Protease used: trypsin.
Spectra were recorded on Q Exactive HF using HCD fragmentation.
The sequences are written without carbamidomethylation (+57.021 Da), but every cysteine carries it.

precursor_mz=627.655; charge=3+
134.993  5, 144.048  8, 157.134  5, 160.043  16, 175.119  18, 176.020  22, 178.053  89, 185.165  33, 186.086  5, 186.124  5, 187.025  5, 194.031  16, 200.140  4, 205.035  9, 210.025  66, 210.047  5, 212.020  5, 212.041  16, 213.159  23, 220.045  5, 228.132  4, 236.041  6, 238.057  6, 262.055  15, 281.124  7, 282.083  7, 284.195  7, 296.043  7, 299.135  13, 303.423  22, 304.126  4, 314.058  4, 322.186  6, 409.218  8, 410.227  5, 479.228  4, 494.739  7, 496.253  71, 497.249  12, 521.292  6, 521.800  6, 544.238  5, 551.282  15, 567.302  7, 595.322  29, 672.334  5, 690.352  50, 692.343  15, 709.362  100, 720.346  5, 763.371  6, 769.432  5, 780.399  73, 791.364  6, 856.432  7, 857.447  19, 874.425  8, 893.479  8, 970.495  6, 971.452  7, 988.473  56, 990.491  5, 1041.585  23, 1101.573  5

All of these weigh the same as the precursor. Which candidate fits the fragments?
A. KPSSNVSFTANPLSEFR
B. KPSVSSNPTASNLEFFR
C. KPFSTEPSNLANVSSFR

C. b and y ions matched to peaks: 3 for A, 3 for B and 14 for C.

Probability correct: 99%
Peak assignments:
175.12,y1+ +R
322.19,y2+ +F
409.22,y3+ +S
496.25,y4+ +S
595.32,y5+ +V
709.36,y6+ +N
780.40,y7+ +A
893.48,y8+ +L
690.35,b6+
874.43,b8+ +PS
988.47,b9+ +N
494.74,b9++
1101.57,b10+ +L
551.28,b10++
479.23,y4-NH3+
692.34,y6-NH3+
763.37,y7-NH3+
990.49,y9-NH3+
672.33,b6-H2O+
856.43,b8-H2O+
971.45,b9-NH3+
186.09,internal AN
200.14,internal NL-CO
228.13,internal NL
281.12,internal PSN-H2O
299.14,internal PSN